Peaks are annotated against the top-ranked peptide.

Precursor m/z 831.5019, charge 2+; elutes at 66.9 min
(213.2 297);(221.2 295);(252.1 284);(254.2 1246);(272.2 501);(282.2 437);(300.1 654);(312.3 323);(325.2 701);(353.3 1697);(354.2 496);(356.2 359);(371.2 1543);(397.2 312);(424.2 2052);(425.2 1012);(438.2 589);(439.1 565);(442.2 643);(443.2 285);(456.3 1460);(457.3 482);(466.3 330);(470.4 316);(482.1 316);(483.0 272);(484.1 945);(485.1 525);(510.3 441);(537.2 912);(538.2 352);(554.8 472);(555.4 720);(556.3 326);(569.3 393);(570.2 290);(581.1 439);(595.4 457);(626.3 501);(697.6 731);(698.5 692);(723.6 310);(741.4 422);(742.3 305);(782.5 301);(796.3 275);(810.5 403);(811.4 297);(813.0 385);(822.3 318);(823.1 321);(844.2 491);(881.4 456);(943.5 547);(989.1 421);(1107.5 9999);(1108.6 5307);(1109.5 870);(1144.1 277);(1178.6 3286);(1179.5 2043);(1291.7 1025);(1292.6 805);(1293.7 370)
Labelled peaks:
- 456.3: y4
- 569.3: y5 +L
- 626.3: y6 +G
- 697.6: y7 +A
- 810.5: y8 +L
- 1107.5: y11 +PEA
- 1178.6: y12 +A
- 1291.7: y13 +L
- 272.2: b3 +ALS
- 371.2: b4 +V
- 484.1: b5 +L
- 555.4: b6 +A
- 438.2: y4-H2O
- 254.2: b3-H2O
- 353.3: b4-H2O
- 466.3: b5-H2O
- 537.2: b6-H2O
- 457.3: y4 isotope
- 538.2: b6-H2O isotope
- 556.3: b6 isotope
- 1108.6: y11 isotope
- 1179.5: y12 isotope
- 1292.6: y13 isotope
Ranking:
1. ALSVLAPEALAGLPALR, probability 99%
Formula: C76H132N20O21
Explained intensity: 65%
Backbone bonds with an ion: 9 of 16
Precursor neutral mass: 1660.989 Da
Peptide ends: one end was not made by the enzyme
Order not fixed by the main ion series: A1-S3, P7-A9, P14-R17

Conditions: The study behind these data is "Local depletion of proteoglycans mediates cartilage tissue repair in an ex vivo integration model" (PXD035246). Biological source: Sus scrofa domesticus. Recorded for this sample: material: articular cartilage explant; medium: SILAC DMEM with 10% dialyzed FBS, heavy arginine and lysine. Enzyme used for proteolysis: trypsin. The spectra come from Orbitrap Fusion Lumos, and fragmentation was by HCD. Fragment tolerance: 0.5 m/z.